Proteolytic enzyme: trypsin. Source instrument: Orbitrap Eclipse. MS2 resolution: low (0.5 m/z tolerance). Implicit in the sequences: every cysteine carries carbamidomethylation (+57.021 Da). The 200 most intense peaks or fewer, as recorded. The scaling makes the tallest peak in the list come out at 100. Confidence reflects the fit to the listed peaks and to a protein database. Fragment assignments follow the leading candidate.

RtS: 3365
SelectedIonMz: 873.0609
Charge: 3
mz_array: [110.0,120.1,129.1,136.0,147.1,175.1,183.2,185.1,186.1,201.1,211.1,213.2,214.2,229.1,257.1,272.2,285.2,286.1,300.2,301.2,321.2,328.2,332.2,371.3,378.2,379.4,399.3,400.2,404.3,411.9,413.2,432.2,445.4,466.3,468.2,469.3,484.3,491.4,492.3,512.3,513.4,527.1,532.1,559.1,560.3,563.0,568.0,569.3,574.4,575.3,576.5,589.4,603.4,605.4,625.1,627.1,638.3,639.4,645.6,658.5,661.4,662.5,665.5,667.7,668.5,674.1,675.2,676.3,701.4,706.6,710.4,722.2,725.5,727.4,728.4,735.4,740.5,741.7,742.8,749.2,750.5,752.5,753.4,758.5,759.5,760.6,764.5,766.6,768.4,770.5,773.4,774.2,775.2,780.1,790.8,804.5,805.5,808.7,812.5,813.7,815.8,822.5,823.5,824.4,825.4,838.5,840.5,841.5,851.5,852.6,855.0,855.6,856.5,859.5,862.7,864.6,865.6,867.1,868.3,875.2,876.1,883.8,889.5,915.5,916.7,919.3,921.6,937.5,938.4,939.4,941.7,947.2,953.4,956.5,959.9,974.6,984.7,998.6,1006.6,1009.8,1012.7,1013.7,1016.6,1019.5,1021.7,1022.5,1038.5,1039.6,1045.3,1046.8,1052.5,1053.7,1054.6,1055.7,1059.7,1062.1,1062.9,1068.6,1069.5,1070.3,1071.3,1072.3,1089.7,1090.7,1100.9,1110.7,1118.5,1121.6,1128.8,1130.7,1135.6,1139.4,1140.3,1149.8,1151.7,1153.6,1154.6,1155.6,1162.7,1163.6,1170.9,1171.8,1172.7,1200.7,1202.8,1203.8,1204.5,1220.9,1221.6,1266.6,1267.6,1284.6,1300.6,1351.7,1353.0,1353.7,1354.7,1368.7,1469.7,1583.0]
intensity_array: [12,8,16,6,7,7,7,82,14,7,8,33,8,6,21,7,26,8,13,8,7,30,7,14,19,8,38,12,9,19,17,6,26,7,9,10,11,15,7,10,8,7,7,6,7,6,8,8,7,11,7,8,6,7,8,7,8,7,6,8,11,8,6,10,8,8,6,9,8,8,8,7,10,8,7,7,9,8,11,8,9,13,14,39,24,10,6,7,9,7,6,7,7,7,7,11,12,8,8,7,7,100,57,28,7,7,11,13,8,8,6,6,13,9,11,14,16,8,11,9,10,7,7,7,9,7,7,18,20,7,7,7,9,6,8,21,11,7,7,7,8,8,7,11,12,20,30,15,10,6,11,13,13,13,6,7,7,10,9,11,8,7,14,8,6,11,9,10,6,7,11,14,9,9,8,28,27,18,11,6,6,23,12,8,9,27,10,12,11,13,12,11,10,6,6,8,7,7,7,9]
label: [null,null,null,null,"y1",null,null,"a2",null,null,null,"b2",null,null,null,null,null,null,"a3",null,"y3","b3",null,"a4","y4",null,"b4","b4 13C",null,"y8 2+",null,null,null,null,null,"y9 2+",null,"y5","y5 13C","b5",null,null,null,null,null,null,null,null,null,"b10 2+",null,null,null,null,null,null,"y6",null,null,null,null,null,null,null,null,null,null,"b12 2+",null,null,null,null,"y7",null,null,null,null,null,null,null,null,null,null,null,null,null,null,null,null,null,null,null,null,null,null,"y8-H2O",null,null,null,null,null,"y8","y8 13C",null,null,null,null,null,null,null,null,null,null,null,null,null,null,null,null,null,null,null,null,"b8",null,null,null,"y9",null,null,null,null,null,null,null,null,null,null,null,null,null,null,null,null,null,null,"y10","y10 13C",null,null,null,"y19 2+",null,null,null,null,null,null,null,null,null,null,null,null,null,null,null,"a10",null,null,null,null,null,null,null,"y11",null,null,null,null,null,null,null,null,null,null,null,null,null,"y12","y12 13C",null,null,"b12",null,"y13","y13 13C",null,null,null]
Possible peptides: {"LVDAICDKM[Oxidation]SDSLDTDPSM[Oxidation]LGSSK": "99%"}
Theoretical neutral mass: 2616.1605 Da
Share of listed intensity explained: 30%
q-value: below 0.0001
Measured neutral mass: 2616.161 Da